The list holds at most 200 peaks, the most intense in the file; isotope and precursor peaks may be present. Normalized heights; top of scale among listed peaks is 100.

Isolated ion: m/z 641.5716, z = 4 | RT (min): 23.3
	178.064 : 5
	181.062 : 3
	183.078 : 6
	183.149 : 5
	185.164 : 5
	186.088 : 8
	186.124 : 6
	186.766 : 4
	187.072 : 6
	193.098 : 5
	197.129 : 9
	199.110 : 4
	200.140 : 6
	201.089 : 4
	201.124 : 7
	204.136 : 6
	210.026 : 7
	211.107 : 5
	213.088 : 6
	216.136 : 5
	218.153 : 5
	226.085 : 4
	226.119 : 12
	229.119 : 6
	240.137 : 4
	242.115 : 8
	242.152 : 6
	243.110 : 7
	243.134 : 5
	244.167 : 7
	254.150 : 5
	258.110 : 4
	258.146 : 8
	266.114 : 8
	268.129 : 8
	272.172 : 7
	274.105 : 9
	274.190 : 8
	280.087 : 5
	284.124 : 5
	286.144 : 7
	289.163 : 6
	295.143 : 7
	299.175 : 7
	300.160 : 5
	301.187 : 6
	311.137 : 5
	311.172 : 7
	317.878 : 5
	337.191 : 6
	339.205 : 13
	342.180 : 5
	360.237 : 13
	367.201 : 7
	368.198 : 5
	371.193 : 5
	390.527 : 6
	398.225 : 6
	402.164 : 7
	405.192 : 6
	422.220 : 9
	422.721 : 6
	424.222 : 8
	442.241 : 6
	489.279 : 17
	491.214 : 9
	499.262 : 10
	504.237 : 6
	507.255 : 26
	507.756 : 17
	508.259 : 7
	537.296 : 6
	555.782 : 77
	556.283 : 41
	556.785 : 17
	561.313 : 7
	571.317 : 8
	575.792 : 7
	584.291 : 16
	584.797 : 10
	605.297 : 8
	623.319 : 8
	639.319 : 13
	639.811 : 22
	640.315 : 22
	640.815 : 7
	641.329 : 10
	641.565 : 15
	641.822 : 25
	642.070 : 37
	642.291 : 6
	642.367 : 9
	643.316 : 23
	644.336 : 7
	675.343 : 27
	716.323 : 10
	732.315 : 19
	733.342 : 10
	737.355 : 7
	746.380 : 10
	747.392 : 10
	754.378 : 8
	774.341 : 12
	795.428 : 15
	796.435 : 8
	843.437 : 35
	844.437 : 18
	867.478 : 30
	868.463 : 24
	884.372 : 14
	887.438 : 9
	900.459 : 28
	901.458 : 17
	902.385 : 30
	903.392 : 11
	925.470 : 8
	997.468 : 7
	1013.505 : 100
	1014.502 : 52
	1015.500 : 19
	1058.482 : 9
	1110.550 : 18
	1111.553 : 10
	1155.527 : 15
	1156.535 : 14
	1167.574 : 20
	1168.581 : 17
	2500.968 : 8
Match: GDTGAKGEP(+15.99)GP(+15.99)VGIQGPP(+15.99)GPAGEEGKR
P(correct): 0.60
Also possible: -
Labelled peaks:
int QG	186.088
int KG	186.124
int GE	187.072
int AK	200.140
int PP(+15.99)	211.107
int GPA	226.119
int IQ	242.152
int AGE	258.110
int GPP(+15.99)	268.129
b3	274.105
int P(+15.99)GP(+15.99)	284.124
int GIQ	299.175
y3	360.237
b5	402.164
y8²⁺	422.220
y8²⁺ M+1	422.721
y4	489.279
b11-H2O²⁺	491.214
y10²⁺	507.255
y10²⁺ M+1	507.756
y10²⁺ M+2	508.259
y11²⁺	555.782
y11²⁺ M+1	556.283
y11²⁺ M+2	556.785
y12²⁺	584.291
y12²⁺ M+1	584.797
y13-H2O²⁺	639.319
y13-NH3²⁺	639.811
y13-NH3²⁺ M+1	640.315
y13-NH3²⁺ M+2	640.815
parent⁴⁺	641.565
y6	675.343
b8	716.323
y7	746.380
y8	843.437
y8 M+1	844.437
y9	900.459
y9 M+1	901.458
y10	1013.505
y10 M+1	1014.502
y10 M+2	1015.500
y11	1110.550
y11 M+1	1111.553
b13	1155.527
b13 M+1	1156.535
y12	1167.574
y12 M+1	1168.581

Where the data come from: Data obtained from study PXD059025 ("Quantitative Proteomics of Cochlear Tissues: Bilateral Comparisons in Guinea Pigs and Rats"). Species listed for the study: Rattus norvegicus and Cavia porcellus. Experimental condition: run type: fraction series; material: cochlea (whole tissue); health: healthy; extract: SDS-PAGE in-gel trypsin digest; fraction: gel slice 3. The proteins underwent trypsin digestion. Mass spectrometer: Q Exactive. Fragmentation method: HCD.